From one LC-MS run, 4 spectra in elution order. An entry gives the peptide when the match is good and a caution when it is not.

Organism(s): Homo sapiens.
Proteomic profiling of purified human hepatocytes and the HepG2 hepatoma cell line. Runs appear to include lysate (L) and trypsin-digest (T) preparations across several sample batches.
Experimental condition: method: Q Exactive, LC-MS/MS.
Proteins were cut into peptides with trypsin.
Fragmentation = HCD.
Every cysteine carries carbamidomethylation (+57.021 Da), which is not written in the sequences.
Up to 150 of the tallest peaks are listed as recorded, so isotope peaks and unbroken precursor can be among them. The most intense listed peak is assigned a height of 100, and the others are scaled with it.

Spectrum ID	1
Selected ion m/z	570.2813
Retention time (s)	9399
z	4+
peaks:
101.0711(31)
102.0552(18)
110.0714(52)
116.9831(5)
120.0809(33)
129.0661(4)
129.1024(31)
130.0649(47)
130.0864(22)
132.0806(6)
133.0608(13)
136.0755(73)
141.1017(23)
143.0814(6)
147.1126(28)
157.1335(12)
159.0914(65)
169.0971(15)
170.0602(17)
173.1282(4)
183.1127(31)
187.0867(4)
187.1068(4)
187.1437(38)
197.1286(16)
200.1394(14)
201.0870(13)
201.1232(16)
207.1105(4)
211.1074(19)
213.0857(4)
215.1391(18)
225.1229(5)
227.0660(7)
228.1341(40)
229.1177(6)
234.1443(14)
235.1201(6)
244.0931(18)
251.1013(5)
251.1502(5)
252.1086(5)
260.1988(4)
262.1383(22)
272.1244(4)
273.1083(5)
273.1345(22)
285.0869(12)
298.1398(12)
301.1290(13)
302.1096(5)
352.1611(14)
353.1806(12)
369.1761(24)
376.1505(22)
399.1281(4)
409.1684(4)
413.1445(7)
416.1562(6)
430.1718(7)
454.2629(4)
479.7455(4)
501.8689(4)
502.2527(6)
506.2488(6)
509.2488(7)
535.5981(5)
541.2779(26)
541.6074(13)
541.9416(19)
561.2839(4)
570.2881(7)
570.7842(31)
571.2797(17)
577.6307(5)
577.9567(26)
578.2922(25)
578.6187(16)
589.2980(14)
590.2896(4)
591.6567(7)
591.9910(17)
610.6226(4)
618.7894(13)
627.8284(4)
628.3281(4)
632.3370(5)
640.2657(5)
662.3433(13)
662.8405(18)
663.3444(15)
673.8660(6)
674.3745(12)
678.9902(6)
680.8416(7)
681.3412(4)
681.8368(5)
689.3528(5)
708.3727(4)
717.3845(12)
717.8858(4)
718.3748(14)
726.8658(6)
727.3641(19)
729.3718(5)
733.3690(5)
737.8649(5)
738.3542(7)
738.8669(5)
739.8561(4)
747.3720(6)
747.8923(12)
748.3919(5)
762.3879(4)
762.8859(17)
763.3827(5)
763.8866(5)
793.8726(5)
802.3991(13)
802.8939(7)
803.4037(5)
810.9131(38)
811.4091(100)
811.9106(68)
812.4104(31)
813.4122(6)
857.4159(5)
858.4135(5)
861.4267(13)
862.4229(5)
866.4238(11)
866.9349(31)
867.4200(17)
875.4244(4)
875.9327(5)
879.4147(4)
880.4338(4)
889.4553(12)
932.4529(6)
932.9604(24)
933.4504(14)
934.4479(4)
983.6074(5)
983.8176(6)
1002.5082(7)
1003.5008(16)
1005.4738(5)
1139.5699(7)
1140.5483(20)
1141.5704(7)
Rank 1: INWDQPAEAIHNWIRGN(+0.98)DK
ID confidence: low
Next best: INWDQPAEAIHN(+0.98)WIRGNDK [low]
Marked peaks, assuming the first: 811.4091: y14++; 811.9106: y14++ 13C; 159.0914: W immonium; 110.0714: H immonium; 228.1341: b2; 812.4104: y14++ 13C2; 101.0711: Q immonium; 866.9349: y15-NH3++; 129.1024: y1-H2O; 147.1126: y1; 541.2779: y14+++; 369.1761: int PAEA; 932.9604: y16++; 130.0864: y1-NH3; 262.1383: y2; 1140.5483: y9; 211.1074: b2-NH3; 727.3641: y12++; 541.9416: y14+++ 13C2; 102.0552: E immonium; 662.8405: y11++; 762.8859: y13++; 1003.5008: y8; 663.3444: y11++ 13C; 200.1394: a2; 802.3991: y14-H2O++; 541.6074: y14+++ 13C; 889.4553: y7; 298.1398: int PAE; 866.4238: y15-H2O++; 430.1718: int WDQ; 802.8939: y14-H2O++ 13C; 502.2527: y8++; 416.1562: int NWD; 763.3827: y13++ 13C; 763.8866: y13++ 13C2; 640.2657: b5-NH3; 875.9327: y15++ 13C; 590.2896: y5; 272.1244: int AEA; 875.4244: y15++

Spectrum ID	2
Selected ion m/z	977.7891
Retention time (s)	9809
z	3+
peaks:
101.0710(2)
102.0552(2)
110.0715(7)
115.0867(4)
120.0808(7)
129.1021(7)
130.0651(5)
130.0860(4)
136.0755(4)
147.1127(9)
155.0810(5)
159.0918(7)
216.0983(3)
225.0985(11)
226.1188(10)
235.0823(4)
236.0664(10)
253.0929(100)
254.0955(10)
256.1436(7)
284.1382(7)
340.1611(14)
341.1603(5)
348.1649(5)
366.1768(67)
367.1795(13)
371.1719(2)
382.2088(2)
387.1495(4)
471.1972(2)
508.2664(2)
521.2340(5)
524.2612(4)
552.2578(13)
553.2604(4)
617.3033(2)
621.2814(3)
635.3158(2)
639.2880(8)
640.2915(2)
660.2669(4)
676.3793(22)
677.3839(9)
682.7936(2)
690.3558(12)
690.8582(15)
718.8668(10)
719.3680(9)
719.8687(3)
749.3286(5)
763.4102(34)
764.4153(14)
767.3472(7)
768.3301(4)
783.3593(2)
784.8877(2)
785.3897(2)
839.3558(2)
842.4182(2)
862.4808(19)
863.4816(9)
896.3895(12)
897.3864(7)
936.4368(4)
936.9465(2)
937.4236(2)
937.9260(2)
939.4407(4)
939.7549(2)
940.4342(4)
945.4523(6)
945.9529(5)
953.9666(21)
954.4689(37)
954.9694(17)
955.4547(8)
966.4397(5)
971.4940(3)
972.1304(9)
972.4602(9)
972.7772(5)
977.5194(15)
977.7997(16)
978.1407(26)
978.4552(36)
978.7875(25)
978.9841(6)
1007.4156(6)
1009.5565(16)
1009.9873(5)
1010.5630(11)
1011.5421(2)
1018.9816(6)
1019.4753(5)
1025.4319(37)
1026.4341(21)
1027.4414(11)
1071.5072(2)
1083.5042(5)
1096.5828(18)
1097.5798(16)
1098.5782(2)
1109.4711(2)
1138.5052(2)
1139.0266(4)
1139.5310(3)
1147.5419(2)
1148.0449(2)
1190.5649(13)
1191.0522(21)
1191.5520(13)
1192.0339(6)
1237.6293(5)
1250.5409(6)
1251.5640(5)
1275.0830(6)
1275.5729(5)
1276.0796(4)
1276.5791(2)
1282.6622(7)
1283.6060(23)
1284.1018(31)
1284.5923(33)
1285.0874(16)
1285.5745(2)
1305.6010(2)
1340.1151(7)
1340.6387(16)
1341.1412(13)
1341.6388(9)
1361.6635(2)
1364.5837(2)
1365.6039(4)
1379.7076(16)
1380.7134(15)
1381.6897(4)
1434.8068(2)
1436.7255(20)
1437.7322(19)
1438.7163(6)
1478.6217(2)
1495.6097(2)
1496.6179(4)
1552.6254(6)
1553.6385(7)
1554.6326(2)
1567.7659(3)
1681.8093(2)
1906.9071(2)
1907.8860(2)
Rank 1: DHIWSQEEPQNMGPWSFVSPRFEK
ID confidence: very high
Monoisotopic mass: 2930.3446 Da
Marked peaks: 253.0929: b2; 366.1768: b3; 954.4689: y16++ 13C; 1025.4319: b8; 763.4102: y6; 1284.5923: y21++ 13C2; 1284.1018: y21++ 13C; 1283.6060: y21++; 676.3793: y5; 953.9666: y16++; 1026.4341: b8 13C; 1436.7255: y12; 1437.7322: y12 13C; 862.4808: y7; 1096.5828: y9; 954.9694: y16++ 13C2; 1097.5798: y9 13C; 1285.0874: y21++ 13C3; 1009.5565: y8; 1379.7076: y11; 690.8582: y11++ 13C; 1380.7134: y11 13C; 764.4153: y6 13C; 340.1611: int PQN; 1190.5649: y20++; 552.2578: b4; 367.1795: b3 13C; 896.3895: b7; 690.3558: y11++; 1027.4414: b8 13C2; 225.0985: a2; 1010.5630: y8 13C; 718.8668: y12++; 254.0955: b2 13C; 226.1188: int PQ; 677.3839: y5 13C; 972.1304: parent-NH3+++; 719.3680: y12++ 13C; 863.4816: y7 13C; 147.1127: y1; 972.4602: parent-NH3+++ 13C; 639.2880: b5; 1282.6622: y10; 110.0715: H immonium; 120.0808: F immonium; 256.1436: int PW-CO; 767.3472: b6; 159.0918: W immonium; 1340.1151: y22++; 897.3864: b7 13C; 129.1021: y1-H2O; 1553.6385: b13 13C; 284.1382: int PW; 1007.4156: b8-H2O; 1275.0830: y21-NH3++; 1250.5409: b10; 945.4523: y16-NH3++; 1552.6254: b13; 945.9529: y16-NH3++ 13C; 348.1649: b3-H2O; 341.1603: int GPW; 155.0810: int GP; 749.3286: b6-H2O; 1009.9873: y17-NH3++; 939.4407: y23+++; 130.0860: y1-NH3; 524.2612: a4; 387.1495: int QEE; 235.0823: b2-H2O; 553.2604: b4 13C; 1496.6179: b12 13C; 621.2814: b5-H2O; 216.0983: int SQ; 1567.7659: y13; 719.8687: y12++ 13C2; 1495.6097: b12; 1554.6326: b13 13C2; 101.0710: Q immonium; 1364.5837: b11; 102.0552: E immonium; 382.2088: y6++; 1138.5052: y19-NH3++; 617.3033: int PWSFV; 682.7936: b11++; 640.2915: b5 13C; 1098.5782: y9 13C2; 1478.6217: b12-NH3; 371.1719: int PWS; 1681.8093: y14; 1906.9071: y16

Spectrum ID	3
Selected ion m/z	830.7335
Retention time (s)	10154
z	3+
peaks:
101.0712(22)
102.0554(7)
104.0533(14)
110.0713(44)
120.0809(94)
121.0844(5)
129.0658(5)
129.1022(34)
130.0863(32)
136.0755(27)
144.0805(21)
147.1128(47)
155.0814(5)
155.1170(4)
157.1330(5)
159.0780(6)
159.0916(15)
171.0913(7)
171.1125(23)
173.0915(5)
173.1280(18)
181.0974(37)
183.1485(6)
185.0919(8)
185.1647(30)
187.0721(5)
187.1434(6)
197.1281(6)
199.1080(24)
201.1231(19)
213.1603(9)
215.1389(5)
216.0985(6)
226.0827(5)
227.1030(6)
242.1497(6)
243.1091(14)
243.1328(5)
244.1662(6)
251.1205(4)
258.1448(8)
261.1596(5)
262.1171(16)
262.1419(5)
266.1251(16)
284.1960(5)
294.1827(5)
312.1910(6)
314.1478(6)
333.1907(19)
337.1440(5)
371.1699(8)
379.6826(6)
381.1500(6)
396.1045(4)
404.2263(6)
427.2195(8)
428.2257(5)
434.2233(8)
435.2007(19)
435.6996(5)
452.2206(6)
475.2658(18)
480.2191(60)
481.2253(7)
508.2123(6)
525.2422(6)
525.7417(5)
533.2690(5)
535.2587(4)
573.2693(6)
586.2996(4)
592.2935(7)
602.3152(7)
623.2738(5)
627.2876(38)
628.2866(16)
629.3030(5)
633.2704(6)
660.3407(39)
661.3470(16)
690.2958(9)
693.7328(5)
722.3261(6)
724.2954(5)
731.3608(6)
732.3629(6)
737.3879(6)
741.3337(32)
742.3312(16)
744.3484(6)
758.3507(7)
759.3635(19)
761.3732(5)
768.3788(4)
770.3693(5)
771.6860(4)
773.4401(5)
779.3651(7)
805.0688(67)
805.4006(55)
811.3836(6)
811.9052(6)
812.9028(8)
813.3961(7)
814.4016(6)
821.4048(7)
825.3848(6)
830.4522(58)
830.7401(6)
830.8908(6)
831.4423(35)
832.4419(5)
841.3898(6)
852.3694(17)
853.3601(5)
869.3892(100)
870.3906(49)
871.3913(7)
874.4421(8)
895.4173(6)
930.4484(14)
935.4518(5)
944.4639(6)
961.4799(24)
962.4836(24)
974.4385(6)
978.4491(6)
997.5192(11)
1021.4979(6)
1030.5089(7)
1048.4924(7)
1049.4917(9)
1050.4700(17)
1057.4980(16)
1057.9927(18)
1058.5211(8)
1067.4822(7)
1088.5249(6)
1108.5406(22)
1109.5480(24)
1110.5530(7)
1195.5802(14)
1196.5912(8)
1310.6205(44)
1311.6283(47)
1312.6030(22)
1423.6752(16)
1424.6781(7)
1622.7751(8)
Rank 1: HQDVFNQPTLN(+0.98)SFMGLGQAAWK
ID confidence: very high
Monoisotopic mass: 2489.1798 Da
Marked peaks: 869.3892: b7; 120.0809: F immonium; 480.2191: b4; 870.3906: b7 13C; 1311.6283: y12 13C; 147.1128: y1; 110.0713: H immonium; 1310.6205: y12; 660.3407: y6; 627.2876: b5; 181.0974: int PT-H2O; 129.1022: y1-H2O; 741.3337: b6; 130.0863: y1-NH3; 1109.5480: y10 13C; 199.1080: int PT; 961.4799: y9; 962.4836: y9 13C; 171.1125: int GL; 101.0712: Q immonium; 1108.5406: y10; 435.2007: b7++; 333.1907: y2; 475.2658: y4; 1050.4700: b9-NH3; 852.3694: b7-NH3; 266.1251: b2; 628.2866: b5 13C; 262.1171: int FN; 661.3470: y6 13C; 742.3312: b6 13C; 159.0916: W immonium; 1195.5802: y11; 104.0533: M immonium; 243.1091: int NQ; 1049.4917: b9-H2O; 371.1699: b6++; 427.2195: int PTLN(+0.98); 1196.5912: y11 13C; 481.2253: b4 13C; 1110.5530: y10 13C2; 1067.4822: b9; 871.3913: b7 13C2; 187.1434: int TL-CO; 381.1500: b3; 841.3898: a7; 525.2422: b9-H2O++; 314.1478: b5++; 404.2263: y3; 312.1910: int PTL; 944.4639: y9-NH3; 197.1281: int TL-H2O; 724.2954: b6-NH3; 525.7417: b9-H2O++ 13C; 215.1389: int TL; 121.0844: F immonium 13C; 435.6996: b7++ 13C; 294.1827: int PTL-H2O; 773.4401: y7; 586.2996: y5-NH3

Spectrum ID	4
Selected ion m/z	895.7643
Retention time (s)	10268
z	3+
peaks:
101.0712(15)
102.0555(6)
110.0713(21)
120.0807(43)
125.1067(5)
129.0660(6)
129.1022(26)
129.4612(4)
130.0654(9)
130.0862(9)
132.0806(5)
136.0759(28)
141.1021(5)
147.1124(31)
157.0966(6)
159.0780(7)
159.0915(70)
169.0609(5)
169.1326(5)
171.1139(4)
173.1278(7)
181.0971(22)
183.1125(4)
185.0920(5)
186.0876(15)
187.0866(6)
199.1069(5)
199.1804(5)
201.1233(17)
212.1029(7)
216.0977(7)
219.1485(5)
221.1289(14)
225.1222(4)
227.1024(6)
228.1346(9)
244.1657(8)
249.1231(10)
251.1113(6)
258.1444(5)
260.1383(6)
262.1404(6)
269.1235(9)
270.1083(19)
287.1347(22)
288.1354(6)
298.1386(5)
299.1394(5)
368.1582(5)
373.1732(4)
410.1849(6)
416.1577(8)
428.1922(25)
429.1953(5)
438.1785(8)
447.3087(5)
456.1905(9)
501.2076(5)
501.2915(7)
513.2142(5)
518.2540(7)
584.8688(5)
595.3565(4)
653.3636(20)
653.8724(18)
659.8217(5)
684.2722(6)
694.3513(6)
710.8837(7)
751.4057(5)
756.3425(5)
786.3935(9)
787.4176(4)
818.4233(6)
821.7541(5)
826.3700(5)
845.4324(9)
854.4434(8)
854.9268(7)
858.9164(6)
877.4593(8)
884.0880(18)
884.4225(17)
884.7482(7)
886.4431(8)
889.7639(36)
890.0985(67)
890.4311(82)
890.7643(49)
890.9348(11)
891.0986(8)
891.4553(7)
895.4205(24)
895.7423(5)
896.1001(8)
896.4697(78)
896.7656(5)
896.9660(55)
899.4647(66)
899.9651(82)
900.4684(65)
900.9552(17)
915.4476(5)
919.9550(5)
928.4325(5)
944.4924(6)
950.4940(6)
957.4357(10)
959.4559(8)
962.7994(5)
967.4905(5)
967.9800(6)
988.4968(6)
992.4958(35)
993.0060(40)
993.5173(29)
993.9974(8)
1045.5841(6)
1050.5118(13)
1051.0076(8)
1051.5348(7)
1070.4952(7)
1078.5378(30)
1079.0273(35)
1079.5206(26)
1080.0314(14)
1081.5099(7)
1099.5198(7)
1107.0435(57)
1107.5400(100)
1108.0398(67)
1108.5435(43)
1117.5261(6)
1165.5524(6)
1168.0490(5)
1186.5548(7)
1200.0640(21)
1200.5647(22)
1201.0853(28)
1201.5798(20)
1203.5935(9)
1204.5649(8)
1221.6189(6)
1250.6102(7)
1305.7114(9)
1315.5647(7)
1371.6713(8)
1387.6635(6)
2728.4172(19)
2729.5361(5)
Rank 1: QGTWGGDWPEALAISQRWQQQDK
ID confidence: very high
Monoisotopic mass: 2684.2732 Da
Marked peaks: 1107.5400: y19++ 13C; 890.4311: parent-NH3+++ 13C; 899.9651: y15++ 13C; 159.0915: W immonium; 890.0985: parent-NH3+++; 1108.0398: y19++ 13C2; 899.4647: y15++; 900.4684: y15++ 13C2; 1107.0435: y19++; 890.7643: parent-NH3+++ 13C2; 1108.5435: y19++ 13C3; 993.0060: y16++ 13C; 889.7639: parent-H2O+++; 992.4958: y16++; 147.1124: y1; 1078.5378: y18++; 129.1022: y1-H2O; 1200.5647: y20++ 13C; 287.1347: b3; 1200.0640: y20++; 270.1083: b3-NH3; 101.0712: a1; 186.0876: b2; 269.1235: b3-H2O; 130.0862: y1-NH3; 1203.5935: y9; 456.1905: b4-NH3; 416.1577: int WGGD; 891.0986: parent-NH3+++ 13C3; 1250.6102: y21++; 518.2540: y4; 1186.5548: y9-NH3; 1099.5198: y8-NH3; 694.3513: y11++; 262.1404: y2; 988.4968: y7; 102.0555: E immonium; 684.2722: b7-H2O; 288.1354: b3 13C; 187.0866: y3-NH3++; 513.2142: b5-NH3; 169.0609: b2-NH3; 298.1386: int PEA; 373.1732: y3-NH3